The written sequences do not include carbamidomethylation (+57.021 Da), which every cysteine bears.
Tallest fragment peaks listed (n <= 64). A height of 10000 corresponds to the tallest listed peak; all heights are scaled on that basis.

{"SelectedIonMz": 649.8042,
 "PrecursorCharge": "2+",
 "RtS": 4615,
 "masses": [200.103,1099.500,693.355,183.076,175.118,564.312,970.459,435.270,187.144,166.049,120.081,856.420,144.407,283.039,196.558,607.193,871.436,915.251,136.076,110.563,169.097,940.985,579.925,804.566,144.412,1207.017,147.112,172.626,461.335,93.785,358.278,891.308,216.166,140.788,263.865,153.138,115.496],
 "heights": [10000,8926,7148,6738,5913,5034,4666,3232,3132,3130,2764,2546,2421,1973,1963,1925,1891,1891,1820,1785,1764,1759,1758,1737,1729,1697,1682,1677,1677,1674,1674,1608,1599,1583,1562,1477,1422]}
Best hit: AQENYEEFLR (prob. 99%)
Modifications: none
Chemical formula: C57H83N15O20
Backbone bonds with an ion: 7 of 9
Observed mass: 1297.594 Da
Specificity: one end was not made by the enzyme
Explained peaks: 175.118 (y1); 435.270 (y3); 564.312 (y4); 693.355 (y5); 856.420 (y6); 970.459 (y7); 1099.500 (y8); 200.103 (b2); 183.076 (b2-NH3); 120.081 (imm. F); 136.076 (imm. Y)

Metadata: The sample material stems from Sparus aurata. Sample conditions: material: liver; trial: overcrowding; time: 54 days. Proteins were digested with trypsin. The data come from Q Exactive.